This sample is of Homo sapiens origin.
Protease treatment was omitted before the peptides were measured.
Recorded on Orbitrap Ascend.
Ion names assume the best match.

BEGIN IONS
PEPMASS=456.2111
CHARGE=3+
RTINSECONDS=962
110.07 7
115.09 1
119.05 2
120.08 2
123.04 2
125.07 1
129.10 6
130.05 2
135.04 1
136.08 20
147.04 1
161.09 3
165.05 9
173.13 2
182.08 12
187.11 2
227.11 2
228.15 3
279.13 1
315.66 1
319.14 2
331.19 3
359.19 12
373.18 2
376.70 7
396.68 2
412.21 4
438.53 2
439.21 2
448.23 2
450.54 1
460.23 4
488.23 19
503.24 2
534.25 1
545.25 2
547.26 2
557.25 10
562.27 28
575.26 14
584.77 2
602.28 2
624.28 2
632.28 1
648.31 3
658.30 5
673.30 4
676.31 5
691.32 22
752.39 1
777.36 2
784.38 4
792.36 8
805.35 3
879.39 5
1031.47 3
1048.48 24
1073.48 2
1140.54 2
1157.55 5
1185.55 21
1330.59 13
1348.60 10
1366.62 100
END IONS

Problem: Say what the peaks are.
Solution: y1 (182.08) | y2 (319.14) | y4 (562.27) | y5 (691.32) | y6 (792.36) | y6 2+ (396.68) | y7 (879.39) | b2 (228.15) | b3 (359.19) | b4 (488.23) | b5 (575.26) | b6 (676.31) | b7 (805.35) | b9 (1048.48) | b10 (1185.55) | y4-NH3 (545.25) | y5-H2O (673.30) | b5-H2O (557.25) | b5-H2O 2+ (279.13) | b6-H2O (658.30) | b10-NH3 2+ (584.77) | a3 (331.19) | a4 (460.23) | a6 (648.31) | a7 (777.36) | a10 (1157.55) | precursor-NH3 3+ (450.54) | precursor (1366.62) | int(ESR) (373.18) | immonium H (110.07) | immonium Y (136.08)

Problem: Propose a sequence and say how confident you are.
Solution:
1. RAMESTESRHY [99%]